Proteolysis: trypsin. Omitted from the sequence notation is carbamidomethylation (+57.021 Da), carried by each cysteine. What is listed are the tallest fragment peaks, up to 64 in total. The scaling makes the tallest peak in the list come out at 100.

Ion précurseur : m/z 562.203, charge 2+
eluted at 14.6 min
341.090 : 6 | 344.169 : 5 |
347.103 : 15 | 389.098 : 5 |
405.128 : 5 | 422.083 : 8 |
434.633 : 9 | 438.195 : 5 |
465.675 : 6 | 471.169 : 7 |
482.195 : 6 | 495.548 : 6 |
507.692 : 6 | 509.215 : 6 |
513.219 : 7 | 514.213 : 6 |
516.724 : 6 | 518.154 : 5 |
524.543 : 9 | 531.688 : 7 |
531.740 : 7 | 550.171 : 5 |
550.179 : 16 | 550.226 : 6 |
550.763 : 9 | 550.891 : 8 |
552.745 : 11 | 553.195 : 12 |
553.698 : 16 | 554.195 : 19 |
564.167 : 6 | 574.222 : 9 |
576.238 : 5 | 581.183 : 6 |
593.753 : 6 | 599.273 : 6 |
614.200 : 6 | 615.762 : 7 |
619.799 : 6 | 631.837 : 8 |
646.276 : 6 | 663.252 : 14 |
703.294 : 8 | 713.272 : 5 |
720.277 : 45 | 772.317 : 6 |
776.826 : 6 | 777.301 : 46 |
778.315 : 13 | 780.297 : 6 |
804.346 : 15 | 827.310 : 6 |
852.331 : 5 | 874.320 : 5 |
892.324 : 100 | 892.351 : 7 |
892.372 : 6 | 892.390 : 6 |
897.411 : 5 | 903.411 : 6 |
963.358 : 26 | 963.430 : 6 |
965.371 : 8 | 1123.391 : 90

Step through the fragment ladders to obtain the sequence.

A neutral mass of 1122.391 Da follows from the precursor at m/z 562.203 with charge 2+.

y series, read from the C-terminus, starting from water plus a proton (19.018):
y? 550.171: +531.153 = residues left unassigned
y? 663.252: +113.081 = L/I
y? 720.277: +57.025 = G
y? 777.301: +57.024 = G
y? 892.324: +115.023 = D
y? 963.358: +71.034 = A
Whole peptide (MH+) minus the last y ion: 160.04 = C(+57.02)

b series, reading in from the N-terminus, initial value a proton (1.007):
b? 347.103: +346.096 = possibly C(+57.02) + W (order not shown)
b? 574.222: +227.119 = possibly A + R, or L/I + N, or Q + V (order not shown)
The last b ion falls 531.17 short of MH+ minus water, which corresponds to residues left unassigned

From these steps alone: CADGGL{531.153}. Each L may be isoleucine.

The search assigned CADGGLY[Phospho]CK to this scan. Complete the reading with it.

531.153 = Y[Phospho]C[Carbamidomethyl]K (calculated 531.155)
The peptide's calculated mass is 1122.388 Da.

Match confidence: confident, 99%
Peaks accounted for: y7 = 892.324; precursor = 1123.391; y6 = 777.301; y5 = 720.277; y8 = 963.358; precursor-NH3++ iso1 = 554.195; precursor-NH3++ = 553.698; b3 = 347.103; y4 = 663.252; precursor-H2O++ = 553.195; b6 = 574.222; precursor-H3PO4++ = 513.219; y8++ = 482.195; y3 = 550.171; y7-H2O = 874.320